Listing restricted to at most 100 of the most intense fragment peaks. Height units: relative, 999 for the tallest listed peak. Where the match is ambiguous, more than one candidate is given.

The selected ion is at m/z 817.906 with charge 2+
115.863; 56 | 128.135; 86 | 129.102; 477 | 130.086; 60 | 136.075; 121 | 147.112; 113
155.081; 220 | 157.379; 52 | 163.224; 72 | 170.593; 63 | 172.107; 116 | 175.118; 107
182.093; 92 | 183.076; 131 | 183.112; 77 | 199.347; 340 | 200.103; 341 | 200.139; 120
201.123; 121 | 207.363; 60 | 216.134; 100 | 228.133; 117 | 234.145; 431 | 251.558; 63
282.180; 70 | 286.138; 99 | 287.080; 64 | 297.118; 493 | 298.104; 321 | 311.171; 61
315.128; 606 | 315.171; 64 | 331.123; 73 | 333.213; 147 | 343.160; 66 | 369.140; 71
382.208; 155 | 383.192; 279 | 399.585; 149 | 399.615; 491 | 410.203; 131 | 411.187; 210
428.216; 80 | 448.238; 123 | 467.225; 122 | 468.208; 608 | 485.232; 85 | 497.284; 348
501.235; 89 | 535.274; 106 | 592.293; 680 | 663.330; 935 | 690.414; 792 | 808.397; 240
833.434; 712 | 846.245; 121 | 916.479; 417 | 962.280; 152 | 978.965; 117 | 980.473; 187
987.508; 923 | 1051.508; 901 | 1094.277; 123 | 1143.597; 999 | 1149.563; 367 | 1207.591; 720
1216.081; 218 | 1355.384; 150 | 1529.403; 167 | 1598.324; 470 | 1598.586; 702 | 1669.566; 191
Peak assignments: 147.112 = y1 | 234.145 = y2 | 333.213 = y3 | 448.238 = y4 | 535.274 = y5 | 592.293 = y6 | 663.330 = y7 | 833.434 = y9 | 980.473 = y10 | 1051.508 = y11 | 1207.591 = y13 | 200.103 = b2 | 315.128 = b3 | 428.216 = b4 | 485.232 = b5 | 129.102 = y1-H2O | 130.086 = y1-NH3 | 216.134 = y2-H2O | 987.508 = y11-CH4SO | 1143.597 = y13-CH4SO | 182.093 = b2-H2O | 183.076 = b2-NH3 | 297.118 = b3-H2O | 298.104 = b3-NH3 | 410.203 = b4-H2O | 411.187 = b4-NH3 | 467.225 = b5-H2O | 468.208 = b5-NH3 | 172.107 = a2 | 228.133 = int GVA | 286.138 = int DIG | 331.123 = int AGSD
Likeliest peptide: QADIGVAM[Oxidation]GIAGSDVSK (confidence 0.99)
Mods: oxidation on M8
Elemental formula: C67H115N19O26S
Explained intensity: 59%
Bonds covered: 14 of 16
Observed mass: 1633.797 Da
Order not shown by the fragments: Q1-A2, G9-I10

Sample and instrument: The sample is from Schistosoma mansoni. Recorded for this sample: material: esophageal fragment of adult worm; time: adult, 45 days after mouse infection. Proteins were digested with trypsin. Acquisition was done on Q Exactive HF.